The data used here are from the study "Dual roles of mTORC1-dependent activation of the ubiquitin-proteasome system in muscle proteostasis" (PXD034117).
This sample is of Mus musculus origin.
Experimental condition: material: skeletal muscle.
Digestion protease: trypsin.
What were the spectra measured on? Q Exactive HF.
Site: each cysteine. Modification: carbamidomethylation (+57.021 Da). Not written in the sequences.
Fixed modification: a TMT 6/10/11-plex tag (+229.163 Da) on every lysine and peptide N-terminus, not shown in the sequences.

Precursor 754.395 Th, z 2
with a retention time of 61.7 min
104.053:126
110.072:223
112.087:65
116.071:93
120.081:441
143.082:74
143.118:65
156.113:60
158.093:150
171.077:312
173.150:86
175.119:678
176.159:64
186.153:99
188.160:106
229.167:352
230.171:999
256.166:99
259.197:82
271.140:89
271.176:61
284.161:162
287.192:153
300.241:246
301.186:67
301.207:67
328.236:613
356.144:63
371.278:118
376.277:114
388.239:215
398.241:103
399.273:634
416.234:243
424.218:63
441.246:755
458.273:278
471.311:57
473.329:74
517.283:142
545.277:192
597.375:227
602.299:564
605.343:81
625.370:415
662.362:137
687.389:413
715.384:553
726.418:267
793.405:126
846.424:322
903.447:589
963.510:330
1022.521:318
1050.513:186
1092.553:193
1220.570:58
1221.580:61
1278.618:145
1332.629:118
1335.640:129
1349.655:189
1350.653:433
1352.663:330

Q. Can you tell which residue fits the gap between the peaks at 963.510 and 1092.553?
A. The gap comes to 129.043. The residue that fits is glutamate (E), residue mass 129.043.

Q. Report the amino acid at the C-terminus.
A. R, arginine.

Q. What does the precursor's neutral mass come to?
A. Neutral mass: 1506.775 Da; formula: (m/z − 1.00728) × 2.

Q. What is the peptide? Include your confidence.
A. GEEGIMGFP(ox)GIR - very high

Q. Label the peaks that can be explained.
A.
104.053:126 Imm-M
110.072:223 ?
112.087:65 Imm-R-NH3
116.071:93 ?
120.081:441 Imm-F
143.082:74 P(ox)G-CO internal
143.118:65 ?
156.113:60 ?
158.093:150 y1-NH3
171.077:312 P(ox)G internal
173.150:86 ?
175.119:678 y1
176.159:64 ?
186.153:99 ?
188.160:106 ?
229.167:352 ?
230.171:999 cleaved tag
256.166:99 ?
259.197:82 a1
271.140:89 ?
271.176:61 y2-NH3
284.161:162 P(ox)GI internal
287.192:153 b1
300.241:246 ?
301.186:67 ?
301.207:67 ?
328.236:613 ?
356.144:63 ?
371.278:118 ?
376.277:114 ?
388.239:215 a2
398.241:103 ?
399.273:634 ?
416.234:243 b2
424.218:63 ?
441.246:755 y4-NH3
458.273:278 y4
471.311:57 ?
473.329:74 ?
517.283:142 a3
545.277:192 b3
597.375:227 ?
602.299:564 b4
605.343:81 y5
625.370:415 ?
662.362:137 y6
687.389:413 a5
715.384:553 b5
726.418:267 ?
793.405:126 y7
846.424:322 b6
903.447:589 b7
963.510:330 y9
1022.521:318 a8
1050.513:186 b8
1092.553:193 y10
1220.570:58 ?
1221.580:61 ?
1278.618:145 ?
1332.629:118 ?
1335.640:129 ?
1349.655:189 ?
1350.653:433 ?
1352.663:330 ?

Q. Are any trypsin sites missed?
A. There are none.